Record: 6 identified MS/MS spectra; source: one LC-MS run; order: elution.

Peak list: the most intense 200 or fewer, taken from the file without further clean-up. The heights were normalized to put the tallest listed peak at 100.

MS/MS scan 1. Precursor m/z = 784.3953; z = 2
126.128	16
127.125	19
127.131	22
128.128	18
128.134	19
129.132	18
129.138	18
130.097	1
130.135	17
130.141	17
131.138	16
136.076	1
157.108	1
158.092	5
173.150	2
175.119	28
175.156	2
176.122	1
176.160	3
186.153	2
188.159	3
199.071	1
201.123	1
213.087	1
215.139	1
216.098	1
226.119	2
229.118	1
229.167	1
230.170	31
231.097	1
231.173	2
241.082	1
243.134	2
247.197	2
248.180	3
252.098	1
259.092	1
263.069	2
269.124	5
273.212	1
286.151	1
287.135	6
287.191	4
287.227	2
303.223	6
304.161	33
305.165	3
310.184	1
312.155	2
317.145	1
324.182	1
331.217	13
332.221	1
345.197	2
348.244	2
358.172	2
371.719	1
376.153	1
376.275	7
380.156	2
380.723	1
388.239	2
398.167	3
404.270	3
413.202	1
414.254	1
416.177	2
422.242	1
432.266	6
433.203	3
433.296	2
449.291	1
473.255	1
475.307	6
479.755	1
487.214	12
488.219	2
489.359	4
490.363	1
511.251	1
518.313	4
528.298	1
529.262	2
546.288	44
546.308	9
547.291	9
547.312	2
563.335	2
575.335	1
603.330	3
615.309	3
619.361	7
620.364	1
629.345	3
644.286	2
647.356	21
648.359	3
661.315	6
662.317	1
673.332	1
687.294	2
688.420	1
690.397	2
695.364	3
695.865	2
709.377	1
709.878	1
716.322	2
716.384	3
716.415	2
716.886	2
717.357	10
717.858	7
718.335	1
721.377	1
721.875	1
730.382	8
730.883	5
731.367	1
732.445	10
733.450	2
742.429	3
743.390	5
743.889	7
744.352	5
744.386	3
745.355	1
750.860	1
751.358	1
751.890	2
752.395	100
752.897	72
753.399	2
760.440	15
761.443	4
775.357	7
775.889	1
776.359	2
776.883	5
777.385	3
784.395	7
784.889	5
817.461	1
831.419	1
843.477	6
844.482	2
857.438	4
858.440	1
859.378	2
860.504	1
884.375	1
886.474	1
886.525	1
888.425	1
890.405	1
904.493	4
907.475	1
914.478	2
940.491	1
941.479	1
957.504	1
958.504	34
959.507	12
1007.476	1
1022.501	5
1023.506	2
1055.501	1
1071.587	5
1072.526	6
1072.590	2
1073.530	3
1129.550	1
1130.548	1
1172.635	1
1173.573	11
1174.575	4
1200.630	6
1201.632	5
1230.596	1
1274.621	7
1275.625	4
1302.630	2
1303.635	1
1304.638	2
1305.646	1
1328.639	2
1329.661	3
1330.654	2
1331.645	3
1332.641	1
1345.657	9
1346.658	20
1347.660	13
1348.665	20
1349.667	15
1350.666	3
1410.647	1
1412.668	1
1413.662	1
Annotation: 175.119 = y1+; 304.161 = y2+; 433.203 = y3+; 546.288 = y4+; 661.315 = y5+; 331.217 = b1+; 432.266 = b2+; 546.308 = b3+; 647.356 = b4+; 760.440 = b5+; 907.475 = b6+; 1022.501 = b7+; 157.108 = y1-H2O+; 158.092 = y1-NH3+; 286.151 = y2-H2O+; 287.135 = y2-NH3+; 416.177 = y3-NH3+; 529.262 = y4-NH3+; 644.286 = y5-NH3+; 744.352 = y6-CH4SO+; 857.438 = y7-CH4SO+; 1072.526 = y9-CH4SO+; 1173.573 = y10-CH4SO+; 414.254 = b2-H2O+; 528.298 = b3-H2O+; 629.345 = b4-H2O+; 742.429 = b5-H2O+; 843.477 = b6-CH4SO+; 958.504 = b7-CH4SO+; 1071.587 = b8-CH4SO+; 1200.630 = b9-CH4SO+; 303.223 = a1+; 404.270 = a2+; 518.313 = a3+; 619.361 = a4+; 732.445 = a5+; 752.395 = prec-CH4SO++; 784.395 = prec++; 317.145 = internal-TNT; 376.153 = internal-LM(+15.99)D; 230.170 = tag ion; 126.128 = reporter; 127.125 = reporter; 127.131 = reporter; 128.128 = reporter; 128.134 = reporter; 129.132 = reporter; 129.138 = reporter; 130.135 = reporter; 130.141 = reporter; 131.138 = reporter; 176.122 = y1+ isotope; 231.173 = tag ion isotope; 305.165 = y2+ isotope; 332.221 = b1+ isotope; 547.291 = y4+ isotope; 547.312 = b3+ isotope; 620.364 = a4+ isotope; 648.359 = b4+ isotope; 662.317 = y5+ isotope; 733.450 = a5+ isotope; 745.355 = y6-CH4SO+ isotope; 752.897 = prec-CH4SO++ isotope; 753.399 = prec-CH4SO++ 2nd isotope; 761.443 = b5+ isotope; 844.482 = b6-CH4SO+ isotope; 858.440 = y7-CH4SO+ isotope; 959.507 = b7-CH4SO+ isotope; 1023.506 = b7+ isotope; 1072.590 = b8-CH4SO+ isotope; 1073.530 = y9-CH4SO+ isotope; 1174.575 = y10-CH4SO+ isotope; 1201.632 = b9-CH4SO+ isotope
Top candidate: (+229.16)-TTNTLM(+15.99)DLEER
Certainty: secure, 99%
Protein: Aluminum tubes, isoform G (alt, Q960Y8) | Protein's organism: Drosophila melanogaster

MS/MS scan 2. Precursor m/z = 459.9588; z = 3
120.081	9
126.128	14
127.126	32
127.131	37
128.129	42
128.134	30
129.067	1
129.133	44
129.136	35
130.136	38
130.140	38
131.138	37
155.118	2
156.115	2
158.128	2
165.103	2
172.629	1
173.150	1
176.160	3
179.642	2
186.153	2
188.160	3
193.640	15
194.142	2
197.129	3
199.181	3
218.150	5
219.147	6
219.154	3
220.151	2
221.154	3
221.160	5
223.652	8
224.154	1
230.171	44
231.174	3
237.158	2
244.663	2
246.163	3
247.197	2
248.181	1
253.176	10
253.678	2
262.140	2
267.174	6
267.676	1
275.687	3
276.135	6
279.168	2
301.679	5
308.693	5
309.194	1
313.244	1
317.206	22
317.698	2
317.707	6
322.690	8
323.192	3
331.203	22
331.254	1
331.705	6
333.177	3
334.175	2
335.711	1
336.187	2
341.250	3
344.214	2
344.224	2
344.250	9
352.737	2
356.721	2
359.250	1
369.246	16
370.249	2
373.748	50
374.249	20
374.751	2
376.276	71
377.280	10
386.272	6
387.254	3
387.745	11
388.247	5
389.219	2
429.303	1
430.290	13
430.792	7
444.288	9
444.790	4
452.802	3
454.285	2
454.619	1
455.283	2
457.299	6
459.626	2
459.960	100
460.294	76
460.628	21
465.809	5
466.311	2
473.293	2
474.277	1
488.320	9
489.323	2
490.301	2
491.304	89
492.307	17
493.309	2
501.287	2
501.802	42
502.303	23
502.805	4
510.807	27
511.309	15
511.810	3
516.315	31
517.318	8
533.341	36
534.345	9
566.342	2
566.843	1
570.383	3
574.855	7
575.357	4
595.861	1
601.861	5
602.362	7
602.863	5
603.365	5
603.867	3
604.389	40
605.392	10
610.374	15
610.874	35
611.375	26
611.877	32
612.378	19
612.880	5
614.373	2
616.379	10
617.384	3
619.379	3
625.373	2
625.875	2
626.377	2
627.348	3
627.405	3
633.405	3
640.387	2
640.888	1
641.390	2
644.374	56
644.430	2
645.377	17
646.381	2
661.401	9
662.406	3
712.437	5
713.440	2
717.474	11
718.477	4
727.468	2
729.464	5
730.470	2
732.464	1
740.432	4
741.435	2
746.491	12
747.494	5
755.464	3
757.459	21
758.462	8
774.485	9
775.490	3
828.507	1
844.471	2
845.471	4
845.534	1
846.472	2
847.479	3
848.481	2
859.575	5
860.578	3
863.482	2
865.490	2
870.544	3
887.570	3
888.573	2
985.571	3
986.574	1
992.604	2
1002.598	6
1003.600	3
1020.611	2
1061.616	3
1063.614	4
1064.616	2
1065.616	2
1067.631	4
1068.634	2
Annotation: 376.276 = y1+; 491.304 = y2+; 604.389 = y3+; 717.474 = y4+; 845.534 = y5+; 992.604 = y6+; 386.272 = b1+; 193.640 = b1++; 533.341 = b2+; 267.174 = b2++; 661.401 = b3+; 331.203 = b3++; 774.485 = b4+; 387.745 = b4++; 887.570 = b5+; 444.288 = b5++; 1002.598 = b6+; 501.802 = b6++; 359.250 = y1-NH3+; 473.293 = y2-H2O+; 474.277 = y2-NH3+; 828.507 = y5-NH3+; 516.315 = b2-NH3+; 644.374 = b3-NH3+; 322.690 = b3-NH3++; 757.459 = b4-NH3+; 870.544 = b5-NH3+; 985.571 = b6-NH3+; 633.405 = a3+; 746.491 = a4+; 859.575 = a5+; 454.285 = prec-NH3+++; 459.960 = prec+++; 276.135 = internal-FQ; 389.219 = internal-FQL; 502.303 = internal-FQLI; 120.081 = immonium F; 230.171 = tag ion; 126.128 = reporter; 127.126 = reporter; 127.131 = reporter; 128.129 = reporter; 128.134 = reporter; 129.133 = reporter; 129.136 = reporter; 130.136 = reporter; 130.140 = reporter; 131.138 = reporter; 194.142 = b1++ isotope; 231.174 = tag ion isotope; 267.676 = b2++ isotope; 323.192 = b3-NH3++ isotope; 331.705 = b3++ isotope; 377.280 = y1+ isotope; 388.247 = b4++ isotope; 444.790 = b5++ isotope; 454.619 = prec-NH3+++ isotope; 460.294 = prec+++ isotope; 460.628 = prec+++ 2nd isotope; 492.307 = y2+ isotope; 493.309 = y2+ 2nd isotope; 517.318 = b2-NH3+ isotope; 534.345 = b2+ isotope; 605.392 = y3+ isotope; 645.377 = b3-NH3+ isotope; 646.381 = b3-NH3+ 2nd isotope; 662.406 = b3+ isotope; 718.477 = y4+ isotope; 747.494 = a4+ isotope; 758.462 = b4-NH3+ isotope; 775.490 = b4+ isotope; 860.578 = a5+ isotope; 888.573 = b5+ isotope; 986.574 = b6-NH3+ isotope; 1003.600 = b6+ isotope
Top candidate: (+229.16)-RFQLIDK(+229.16)
Certainty: secure, 99%
Protein: Glycerol-3-phosphate dehydrogenase (Gpo1, Q7K569) | Protein's organism: Drosophila melanogaster

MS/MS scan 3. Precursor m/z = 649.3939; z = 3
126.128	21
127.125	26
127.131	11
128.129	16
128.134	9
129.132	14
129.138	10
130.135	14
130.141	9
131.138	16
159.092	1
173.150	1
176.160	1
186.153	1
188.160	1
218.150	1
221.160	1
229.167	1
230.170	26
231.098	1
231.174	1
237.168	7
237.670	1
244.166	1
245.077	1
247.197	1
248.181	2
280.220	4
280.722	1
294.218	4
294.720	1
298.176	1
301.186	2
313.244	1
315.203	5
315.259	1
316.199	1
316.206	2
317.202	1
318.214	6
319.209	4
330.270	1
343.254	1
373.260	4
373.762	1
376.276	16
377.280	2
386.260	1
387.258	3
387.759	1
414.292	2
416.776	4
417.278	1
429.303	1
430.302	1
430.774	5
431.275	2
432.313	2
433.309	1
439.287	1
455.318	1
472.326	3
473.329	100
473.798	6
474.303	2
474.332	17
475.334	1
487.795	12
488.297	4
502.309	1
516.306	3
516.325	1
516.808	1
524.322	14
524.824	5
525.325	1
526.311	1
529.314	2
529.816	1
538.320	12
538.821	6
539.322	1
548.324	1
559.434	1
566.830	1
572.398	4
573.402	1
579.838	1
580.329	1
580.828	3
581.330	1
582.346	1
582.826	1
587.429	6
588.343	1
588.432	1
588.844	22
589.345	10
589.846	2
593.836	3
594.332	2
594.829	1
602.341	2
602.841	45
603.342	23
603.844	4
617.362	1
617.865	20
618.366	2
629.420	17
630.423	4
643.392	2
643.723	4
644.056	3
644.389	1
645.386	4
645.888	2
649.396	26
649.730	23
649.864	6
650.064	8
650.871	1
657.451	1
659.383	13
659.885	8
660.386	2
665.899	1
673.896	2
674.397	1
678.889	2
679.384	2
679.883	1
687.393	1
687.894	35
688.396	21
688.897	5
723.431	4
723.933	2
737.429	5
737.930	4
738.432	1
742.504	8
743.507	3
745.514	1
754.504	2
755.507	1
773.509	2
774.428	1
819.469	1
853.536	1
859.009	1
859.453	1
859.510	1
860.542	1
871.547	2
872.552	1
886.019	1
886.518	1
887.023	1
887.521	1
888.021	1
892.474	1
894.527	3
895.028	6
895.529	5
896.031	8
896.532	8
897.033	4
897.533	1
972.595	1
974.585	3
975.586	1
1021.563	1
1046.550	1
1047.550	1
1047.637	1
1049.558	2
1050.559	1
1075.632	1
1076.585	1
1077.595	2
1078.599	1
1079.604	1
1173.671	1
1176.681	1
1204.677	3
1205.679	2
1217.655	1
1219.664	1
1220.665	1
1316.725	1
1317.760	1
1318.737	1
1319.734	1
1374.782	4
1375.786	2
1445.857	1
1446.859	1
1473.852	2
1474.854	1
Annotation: 376.276 = y1+; 473.329 = y2+; 237.168 = y2++; 572.398 = y3+; 629.420 = y4+; 742.504 = y5+; 871.547 = y6+; 972.595 = y7+; 1173.671 = y9+; 587.429 = b1+; 294.218 = b1++; 773.509 = b2+; 387.258 = b2++; 860.542 = b3+; 430.774 = b3++; 974.585 = b4+; 487.795 = b4++; 1075.632 = b5+; 538.320 = b5++; 1204.677 = b6+; 602.841 = b6++; 1317.760 = b7+; 659.383 = b7++; 1374.782 = b8+; 687.894 = b8++; 1473.852 = b9+; 737.429 = b9++; 455.318 = y2-H2O+; 853.536 = y6-H2O+; 529.314 = b5-H2O++; 593.836 = b6-H2O++; 678.889 = b8-H2O++; 679.384 = b8-NH3++; 559.434 = a1+; 745.514 = a2+; 1047.637 = a5+; 1176.681 = a6+; 1445.857 = a9+; 643.392 = prec-H2O+++; 643.723 = prec-NH3+++; 649.396 = prec+++; 231.098 = internal-TE; 159.092 = immonium W; 230.170 = tag ion; 126.128 = reporter; 127.125 = reporter; 127.131 = reporter; 128.129 = reporter; 128.134 = reporter; 129.132 = reporter; 129.138 = reporter; 130.135 = reporter; 130.141 = reporter; 131.138 = reporter; 231.174 = tag ion isotope; 237.670 = y2++ isotope; 294.720 = b1++ isotope; 377.280 = y1+ isotope; 387.759 = b2++ isotope; 431.275 = b3++ isotope; 474.332 = y2+ isotope; 475.334 = y2+ 2nd isotope; 488.297 = b4++ isotope; 529.816 = b5-H2O++ isotope; 538.821 = b5++ isotope; 539.322 = b5++ 2nd isotope; 573.402 = y3+ isotope; 588.432 = b1+ isotope; 603.342 = b6++ isotope; 603.844 = b6++ 2nd isotope; 630.423 = y4+ isotope; 644.056 = prec-NH3+++ isotope; 644.389 = prec-NH3+++ 2nd isotope; 649.730 = prec+++ isotope; 650.064 = prec+++ 2nd isotope; 659.885 = b7++ isotope; 660.386 = b7++ 2nd isotope; 679.883 = b8-NH3++ isotope; 688.396 = b8++ isotope; 688.897 = b8++ 2nd isotope; 737.930 = b9++ isotope; 738.432 = b9++ 2nd isotope; 743.507 = y5+ isotope; 872.552 = y6+ isotope; 975.586 = b4+ isotope; 1205.679 = b6+ isotope; 1375.786 = b8+ isotope; 1446.859 = a9+ isotope; 1474.854 = b9+ isotope
Top candidate: (+229.16)-K(+229.16)WSNTELGVPK(+229.16)
Certainty: secure, 99%
Protein: GEO11417p1 (ND-AGGG, Q7PL91) | Protein's organism: Drosophila melanogaster

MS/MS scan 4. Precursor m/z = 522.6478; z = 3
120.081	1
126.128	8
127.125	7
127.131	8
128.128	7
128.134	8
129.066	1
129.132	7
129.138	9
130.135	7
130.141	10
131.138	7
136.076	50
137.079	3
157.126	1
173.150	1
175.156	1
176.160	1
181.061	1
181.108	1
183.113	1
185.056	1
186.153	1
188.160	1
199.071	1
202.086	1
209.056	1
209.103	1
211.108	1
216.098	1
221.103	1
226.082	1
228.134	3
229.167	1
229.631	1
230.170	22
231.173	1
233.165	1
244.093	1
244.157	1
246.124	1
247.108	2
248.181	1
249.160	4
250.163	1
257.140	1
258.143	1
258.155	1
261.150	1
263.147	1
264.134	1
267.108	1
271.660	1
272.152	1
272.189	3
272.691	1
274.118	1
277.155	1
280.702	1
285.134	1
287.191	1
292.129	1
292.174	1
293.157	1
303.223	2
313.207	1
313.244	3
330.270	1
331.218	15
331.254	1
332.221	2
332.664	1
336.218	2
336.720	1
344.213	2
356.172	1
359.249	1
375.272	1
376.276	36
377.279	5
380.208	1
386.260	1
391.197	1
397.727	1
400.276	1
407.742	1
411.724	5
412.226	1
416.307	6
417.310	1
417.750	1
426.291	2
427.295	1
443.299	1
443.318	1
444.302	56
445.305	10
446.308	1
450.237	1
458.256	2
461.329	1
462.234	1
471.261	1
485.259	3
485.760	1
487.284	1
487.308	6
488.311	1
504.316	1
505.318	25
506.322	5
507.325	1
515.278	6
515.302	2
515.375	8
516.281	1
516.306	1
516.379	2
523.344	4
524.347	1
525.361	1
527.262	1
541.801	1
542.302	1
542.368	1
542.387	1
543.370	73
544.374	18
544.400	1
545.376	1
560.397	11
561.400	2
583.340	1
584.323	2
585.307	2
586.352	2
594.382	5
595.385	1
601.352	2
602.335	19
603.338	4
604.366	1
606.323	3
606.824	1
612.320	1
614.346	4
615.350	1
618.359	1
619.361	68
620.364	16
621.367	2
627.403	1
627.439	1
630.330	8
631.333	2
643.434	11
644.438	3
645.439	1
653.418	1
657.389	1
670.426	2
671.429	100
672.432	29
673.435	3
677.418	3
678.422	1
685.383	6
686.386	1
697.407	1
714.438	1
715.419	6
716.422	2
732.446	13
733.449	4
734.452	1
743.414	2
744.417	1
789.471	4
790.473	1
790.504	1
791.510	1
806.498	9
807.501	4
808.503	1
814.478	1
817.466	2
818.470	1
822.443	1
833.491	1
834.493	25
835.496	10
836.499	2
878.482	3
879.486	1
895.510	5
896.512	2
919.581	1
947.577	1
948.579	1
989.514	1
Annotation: 376.276 = y1+; 505.318 = y2+; 619.361 = y3+; 732.446 = y4+; 895.510 = y5+; 618.359 = y8++; 331.218 = b1+; 444.302 = b2+; 543.370 = b3+; 671.429 = b4+; 834.493 = b5+; 947.577 = b6+; 359.249 = y1-NH3+; 487.308 = y2-H2O+; 244.157 = y2-H2O++; 601.352 = y3-H2O+; 602.335 = y3-NH3+; 714.438 = y4-H2O+; 715.419 = y4-NH3+; 878.482 = y5-NH3+; 426.291 = b2-H2O+; 525.361 = b3-H2O+; 653.418 = b4-H2O+; 817.466 = b5-NH3+; 303.223 = a1+; 416.307 = a2+; 515.375 = a3+; 643.434 = a4+; 806.498 = a5+; 919.581 = a6+; 216.098 = internal-NE-CO; 226.082 = internal-NE-H2O; 228.134 = internal-VQ; 244.093 = internal-NE; 249.160 = internal-YL-CO; 264.134 = internal-QY-CO; 277.155 = internal-YL; 292.129 = internal-QY; 391.197 = internal-VQY; 136.076 = immonium Y; 230.170 = tag ion; 126.128 = reporter; 127.125 = reporter; 127.131 = reporter; 128.128 = reporter; 128.134 = reporter; 129.132 = reporter; 129.138 = reporter; 130.135 = reporter; 130.141 = reporter; 131.138 = reporter; 137.079 = immonium Y isotope; 231.173 = tag ion isotope; 250.163 = internal-YL-CO isotope; 332.221 = b1+ isotope; 377.279 = y1+ isotope; 417.310 = a2+ isotope; 427.295 = b2-H2O+ isotope; 445.305 = b2+ isotope; 446.308 = b2+ 2nd isotope; 488.311 = y2-H2O+ isotope; 506.322 = y2+ isotope; 507.325 = y2+ 2nd isotope; 516.379 = a3+ isotope; 544.374 = b3+ isotope; 545.376 = b3+ 2nd isotope; 603.338 = y3-NH3+ isotope; 620.364 = y3+ isotope; 621.367 = y3+ 2nd isotope; 644.438 = a4+ isotope; 645.439 = a4+ 2nd isotope; 672.432 = b4+ isotope; 673.435 = b4+ 2nd isotope; 716.422 = y4-NH3+ isotope; 733.449 = y4+ isotope; 734.452 = y4+ 2nd isotope; 807.501 = a5+ isotope; 808.503 = a5+ 2nd isotope; 818.470 = b5-NH3+ isotope; 835.496 = b5+ isotope; 836.499 = b5+ 2nd isotope; 879.486 = y5-NH3+ isotope; 896.512 = y5+ isotope; 948.579 = b6+ isotope
Top candidate: (+229.16)-TLVQYLNEK(+229.16)
Certainty: secure, 99%
Protein: RE62495p (SmydA-9, Q8SYH2) | Protein's organism: Drosophila melanogaster

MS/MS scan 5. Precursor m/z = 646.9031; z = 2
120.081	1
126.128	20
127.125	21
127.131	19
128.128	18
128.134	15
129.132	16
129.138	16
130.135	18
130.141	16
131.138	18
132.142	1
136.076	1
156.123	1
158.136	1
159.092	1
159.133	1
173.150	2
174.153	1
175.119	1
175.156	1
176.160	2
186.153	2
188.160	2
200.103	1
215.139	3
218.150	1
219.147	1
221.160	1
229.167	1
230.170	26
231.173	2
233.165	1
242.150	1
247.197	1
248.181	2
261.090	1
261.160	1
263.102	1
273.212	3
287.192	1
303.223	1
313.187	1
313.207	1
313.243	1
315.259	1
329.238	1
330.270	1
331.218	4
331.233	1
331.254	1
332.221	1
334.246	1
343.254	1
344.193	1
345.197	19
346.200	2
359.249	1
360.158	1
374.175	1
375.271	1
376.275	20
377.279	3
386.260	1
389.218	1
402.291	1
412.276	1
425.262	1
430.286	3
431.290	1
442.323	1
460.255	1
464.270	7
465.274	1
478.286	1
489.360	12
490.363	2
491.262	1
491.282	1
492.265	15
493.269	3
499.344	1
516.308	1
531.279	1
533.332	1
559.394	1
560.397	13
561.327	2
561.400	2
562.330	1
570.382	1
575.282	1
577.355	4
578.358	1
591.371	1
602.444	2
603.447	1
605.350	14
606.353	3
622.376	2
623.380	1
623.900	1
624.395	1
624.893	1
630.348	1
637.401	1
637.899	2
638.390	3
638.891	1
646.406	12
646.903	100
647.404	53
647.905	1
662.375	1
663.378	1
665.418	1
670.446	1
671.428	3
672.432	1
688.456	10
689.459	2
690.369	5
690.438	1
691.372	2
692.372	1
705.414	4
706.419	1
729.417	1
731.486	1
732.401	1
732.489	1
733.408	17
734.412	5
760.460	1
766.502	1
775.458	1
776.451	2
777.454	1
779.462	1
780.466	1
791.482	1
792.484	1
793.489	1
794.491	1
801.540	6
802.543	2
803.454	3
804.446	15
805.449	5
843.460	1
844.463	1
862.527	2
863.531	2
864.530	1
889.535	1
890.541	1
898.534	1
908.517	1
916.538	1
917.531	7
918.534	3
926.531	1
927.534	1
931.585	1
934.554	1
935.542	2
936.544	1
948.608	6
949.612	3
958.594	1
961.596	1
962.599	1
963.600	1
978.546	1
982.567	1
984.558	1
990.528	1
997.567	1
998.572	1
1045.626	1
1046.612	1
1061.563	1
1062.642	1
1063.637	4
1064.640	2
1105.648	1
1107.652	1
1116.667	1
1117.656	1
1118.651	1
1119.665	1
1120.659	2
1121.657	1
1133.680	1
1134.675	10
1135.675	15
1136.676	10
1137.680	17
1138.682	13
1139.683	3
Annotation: 376.275 = y1+; 489.360 = y2+; 560.397 = y3+; 688.456 = y4+; 801.540 = y5+; 948.608 = y6+; 345.197 = b1+; 492.265 = b2+; 605.350 = b3+; 733.408 = b4+; 804.446 = b5+; 917.531 = b6+; 359.249 = y1-NH3+; 670.446 = y4-H2O+; 671.428 = y4-NH3+; 931.585 = y6-NH3+; 464.270 = a2+; 577.355 = a3+; 705.414 = a4+; 776.451 = a5+; 889.535 = a6+; 637.899 = prec-H2O++; 638.390 = prec-NH3++; 646.903 = prec++; 200.103 = internal-QA; 233.165 = internal-FL-CO; 242.150 = internal-LQ; 261.160 = internal-FL; 313.187 = internal-LQA; 389.218 = internal-FLQ; 460.255 = internal-FLQA; 120.081 = immonium F; 230.170 = tag ion; 126.128 = reporter; 127.125 = reporter; 127.131 = reporter; 128.128 = reporter; 128.134 = reporter; 129.132 = reporter; 129.138 = reporter; 130.135 = reporter; 130.141 = reporter; 131.138 = reporter; 132.142 = reporter isotope; 231.173 = tag ion isotope; 346.200 = b1+ isotope; 377.279 = y1+ isotope; 465.274 = a2+ isotope; 490.363 = y2+ isotope; 493.269 = b2+ isotope; 561.400 = y3+ isotope; 578.358 = a3+ isotope; 606.353 = b3+ isotope; 638.891 = prec-NH3++ isotope; 647.404 = prec++ isotope; 647.905 = prec++ 2nd isotope; 672.432 = y4-NH3+ isotope; 689.459 = y4+ isotope; 706.419 = a4+ isotope; 734.412 = b4+ isotope; 777.454 = a5+ isotope; 802.543 = y5+ isotope; 805.449 = b5+ isotope; 890.541 = a6+ isotope; 918.534 = b6+ isotope; 949.612 = y6+ isotope
Top candidate: (+229.16)-DFLQALK(+229.16)
Certainty: probable, 90%
Other contenders: (+229.16)-DFLQAIK(+229.16) (outside chance, 10%)

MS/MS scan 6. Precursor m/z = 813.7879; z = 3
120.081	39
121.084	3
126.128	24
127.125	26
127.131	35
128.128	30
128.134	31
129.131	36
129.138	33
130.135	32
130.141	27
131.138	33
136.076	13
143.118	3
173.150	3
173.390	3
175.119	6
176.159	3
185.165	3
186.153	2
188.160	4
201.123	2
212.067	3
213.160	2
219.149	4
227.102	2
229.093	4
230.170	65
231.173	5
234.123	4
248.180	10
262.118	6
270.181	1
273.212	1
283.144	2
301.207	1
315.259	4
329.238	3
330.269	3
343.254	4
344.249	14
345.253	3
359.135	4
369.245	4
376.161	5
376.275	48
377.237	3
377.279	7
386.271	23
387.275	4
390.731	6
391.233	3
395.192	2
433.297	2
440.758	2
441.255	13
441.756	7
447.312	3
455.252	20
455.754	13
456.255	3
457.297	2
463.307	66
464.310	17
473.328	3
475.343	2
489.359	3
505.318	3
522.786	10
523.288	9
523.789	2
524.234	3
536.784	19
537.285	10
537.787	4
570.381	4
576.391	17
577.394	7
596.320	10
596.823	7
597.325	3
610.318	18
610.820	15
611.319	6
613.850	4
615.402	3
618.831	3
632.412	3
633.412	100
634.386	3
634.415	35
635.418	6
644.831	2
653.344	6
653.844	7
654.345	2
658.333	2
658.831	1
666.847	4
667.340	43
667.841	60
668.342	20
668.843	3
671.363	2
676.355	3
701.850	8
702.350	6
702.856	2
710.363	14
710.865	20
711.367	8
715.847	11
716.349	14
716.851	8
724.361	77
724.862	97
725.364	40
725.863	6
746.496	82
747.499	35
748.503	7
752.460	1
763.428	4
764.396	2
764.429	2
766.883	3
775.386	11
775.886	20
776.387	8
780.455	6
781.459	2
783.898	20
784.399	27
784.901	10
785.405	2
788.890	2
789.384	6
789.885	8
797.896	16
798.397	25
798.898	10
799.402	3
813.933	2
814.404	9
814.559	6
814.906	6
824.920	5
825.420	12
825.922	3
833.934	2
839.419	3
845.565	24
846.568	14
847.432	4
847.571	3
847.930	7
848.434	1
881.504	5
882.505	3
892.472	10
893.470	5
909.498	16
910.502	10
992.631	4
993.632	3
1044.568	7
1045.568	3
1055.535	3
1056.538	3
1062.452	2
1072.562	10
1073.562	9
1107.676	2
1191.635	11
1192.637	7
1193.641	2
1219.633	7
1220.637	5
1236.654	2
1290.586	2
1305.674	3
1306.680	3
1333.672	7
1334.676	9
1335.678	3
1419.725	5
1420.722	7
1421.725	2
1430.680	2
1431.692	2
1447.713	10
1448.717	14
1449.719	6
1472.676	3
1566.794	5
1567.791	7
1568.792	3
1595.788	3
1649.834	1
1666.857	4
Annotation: 376.275 = y1+; 463.307 = y2+; 576.391 = y3+; 633.412 = y4+; 746.496 = y5+; 845.565 = y6+; 992.631 = y7+; 386.271 = b1+; 780.455 = b5+; 390.731 = b5++; 909.498 = b6+; 455.252 = b6++; 1072.562 = b7+; 536.784 = b7++; 1219.633 = b8+; 610.318 = b8++; 1333.672 = b9+; 667.340 = b9++; 1447.713 = b10+; 724.361 = b10++; 797.896 = b11++; 847.432 = b12++; 615.402 = y4-H2O+; 634.386 = b4-NH3+; 763.428 = b5-NH3+; 892.472 = b6-NH3+; 1055.535 = b7-NH3+; 658.333 = b9-H2O++; 1430.680 = b10-NH3+; 715.847 = b10-NH3++; 788.890 = b11-H2O++; 789.384 = b11-NH3++; 752.460 = a5+; 881.504 = a6+; 1044.568 = a7+; 1191.635 = a8+; 1305.674 = a9+; 1419.725 = a10+; 185.165 = internal-VL-CO; 201.123 = internal-LS; 213.160 = internal-VL; 229.093 = internal-NN; 234.123 = internal-FN-CO; 262.118 = internal-FN; 270.181 = internal-VLG; 376.161 = internal-FNN; 395.192 = internal-PPAE; 524.234 = internal-PPAEE; 120.081 = immonium F; 136.076 = immonium Y; 230.170 = tag ion; 126.128 = reporter; 127.125 = reporter; 127.131 = reporter; 128.128 = reporter; 128.134 = reporter; 129.131 = reporter; 129.138 = reporter; 130.135 = reporter; 130.141 = reporter; 131.138 = reporter; 121.084 = immonium F isotope; 231.173 = tag ion isotope; 377.279 = y1+ isotope; 387.275 = b1+ isotope; 391.233 = b5++ isotope; 455.754 = b6++ isotope; 456.255 = b6++ 2nd isotope; 464.310 = y2+ isotope; 537.285 = b7++ isotope; 537.787 = b7++ 2nd isotope; 577.394 = y3+ isotope; 610.820 = b8++ isotope; 611.319 = b8++ 2nd isotope; 634.415 = y4+ isotope; 635.418 = y4+ 2nd isotope; 658.831 = b9-H2O++ isotope; 667.841 = b9++ isotope; 668.342 = b9++ 2nd isotope; 668.843 = b9++ 3rd isotope; 716.349 = b10-NH3++ isotope; 716.851 = b10-NH3++ 2nd isotope; 724.862 = b10++ isotope; 725.364 = b10++ 2nd isotope; 725.863 = b10++ 3rd isotope; 747.499 = y5+ isotope; 748.503 = y5+ 2nd isotope; 764.429 = b5-NH3+ isotope; 781.459 = b5+ isotope; 789.885 = b11-NH3++ isotope; 798.397 = b11++ isotope; 798.898 = b11++ 2nd isotope; 799.402 = b11++ 3rd isotope; 846.568 = y6+ isotope; 847.571 = y6+ 2nd isotope; 847.930 = b12++ isotope; 848.434 = b12++ 2nd isotope; 882.505 = a6+ isotope; 893.470 = b6-NH3+ isotope; 910.502 = b6+ isotope; 993.632 = y7+ isotope; 1045.568 = a7+ isotope; 1056.538 = b7-NH3+ isotope; 1073.562 = b7+ isotope; 1192.637 = a8+ isotope; 1193.641 = a8+ 2nd isotope; 1220.637 = b8+ isotope; 1306.680 = a9+ isotope; 1334.676 = b9+ isotope; 1335.678 = b9+ 2nd isotope; 1420.722 = a10+ isotope; 1421.725 = a10+ 2nd isotope; 1431.692 = b10-NH3+ isotope; 1448.717 = b10+ isotope; 1449.719 = b10+ 2nd isotope
Top candidate: (+229.16)-RPPAEEYFNNFVLGLSK(+229.16)
Certainty: secure, 99%

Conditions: The sample was taken from Drosophila melanogaster. Digestion protease: trypsin. Mass spectrometer: Orbitrap Fusion. Fragmentation method: HCD.